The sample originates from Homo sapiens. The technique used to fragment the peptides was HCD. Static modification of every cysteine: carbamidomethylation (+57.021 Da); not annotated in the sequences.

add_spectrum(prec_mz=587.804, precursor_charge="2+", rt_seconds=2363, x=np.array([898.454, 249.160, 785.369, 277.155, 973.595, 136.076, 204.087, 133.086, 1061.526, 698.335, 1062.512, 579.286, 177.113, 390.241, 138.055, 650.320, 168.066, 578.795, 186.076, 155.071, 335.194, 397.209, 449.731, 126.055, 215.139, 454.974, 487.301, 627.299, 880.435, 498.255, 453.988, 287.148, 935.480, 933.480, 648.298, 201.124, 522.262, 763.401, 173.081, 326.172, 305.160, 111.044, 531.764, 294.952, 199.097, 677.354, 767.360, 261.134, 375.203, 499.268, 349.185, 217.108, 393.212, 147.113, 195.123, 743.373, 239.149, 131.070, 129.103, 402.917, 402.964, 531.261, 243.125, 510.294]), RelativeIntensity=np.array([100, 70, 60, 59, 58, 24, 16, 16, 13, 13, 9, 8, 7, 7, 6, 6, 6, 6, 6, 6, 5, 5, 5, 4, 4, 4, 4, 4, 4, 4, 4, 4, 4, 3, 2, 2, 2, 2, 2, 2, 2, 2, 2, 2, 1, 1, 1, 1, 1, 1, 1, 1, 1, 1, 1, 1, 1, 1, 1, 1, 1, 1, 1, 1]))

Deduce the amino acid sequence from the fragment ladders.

Precursor neutral mass is 1173.593 Da (m/z 587.804, charge state 2+).

The y series goes from the C-terminus, and its starting value is water plus a proton (19.018):
y1 147.113: +128.095 = K
y3 335.194: +188.081 = a gap that may be G + M, or S + T (this step gives no order)
y4 498.255: +163.061 = Y
y5 627.299: +129.044 = E
y6 698.335: +71.036 = A
y7 785.369: +87.034 = S
y8 898.454: +113.085 = L/I
y9 1061.526: +163.072 = Y
Last y -> MH+ (whole peptide): 113.07 = L/I

b series, reading in from the N-terminus, initial value a proton (1.007):
b2 277.155: +276.148 = a gap that may be L/I + Y (this step gives no order)
b3 390.241: +113.086 = L/I
b(n) 677.354: +287.113 = a gap that may be T + W (this step gives no order)

Result: LYLSAEY<188.081>K, incomplete where a mass is shown. Mass does not tell L from I, so L stands for either.

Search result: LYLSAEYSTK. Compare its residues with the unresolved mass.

188.081 Da is ST, whose residues add up to 188.080.
Peptide mass: 1173.592 Da (calculated).

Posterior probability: 99%
Peak labels:
  129.103 y1-H2O
  136.076 immonium Y
  147.113 y1
  201.124 internal-LS
  249.160 a2
  277.155 b2
  335.194 y3
  390.241 b3
  449.731 y8²⁺
  498.255 y4
  522.262 y9-H2O²⁺
  531.261 y9²⁺
  531.764 y9²⁺ iso1
  578.795 parent-H2O²⁺
  579.286 parent-NH3²⁺
  627.299 y5
  677.354 b6
  698.335 y6
  767.360 y7-H2O
  785.369 y7
  880.435 y8-H2O
  898.454 y8
  1061.526 y9